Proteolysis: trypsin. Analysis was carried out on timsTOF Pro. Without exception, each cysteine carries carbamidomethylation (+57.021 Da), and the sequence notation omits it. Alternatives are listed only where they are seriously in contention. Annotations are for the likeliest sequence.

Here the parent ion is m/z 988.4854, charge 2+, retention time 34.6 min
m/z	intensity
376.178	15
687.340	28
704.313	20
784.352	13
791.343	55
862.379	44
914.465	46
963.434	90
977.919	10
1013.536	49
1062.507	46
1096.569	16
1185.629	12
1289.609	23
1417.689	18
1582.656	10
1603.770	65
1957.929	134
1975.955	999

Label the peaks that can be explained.
376.178  y3 +DNK
704.313  y6 +QAE
791.343  y7 +S
862.379  y8 +A
963.434  y9 +T
1062.507  y10 +V
1289.609  y12 +NL
1417.689  y13 +Q
1603.770  y14 +W
687.340  b6
914.465  b8 +NL
1013.536  b9 +V
1185.629  b11 +TA
784.352  b7-17
1096.569  b10-18
1975.955  precursor

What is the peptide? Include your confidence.
ASTLWQNLVTASQAEDNK
Match probability: 0.99

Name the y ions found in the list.
y3, y6, y7, y8, y9, y10, y12, y13 and y14.

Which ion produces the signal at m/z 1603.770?
m/z 1603.770 is assigned as y14, that is, the last 14 residues (WQNLVTASQAEDNK), charge 1+.

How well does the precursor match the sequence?
Theoretical m/z = 988.4896, thus error = -4.3 ppm.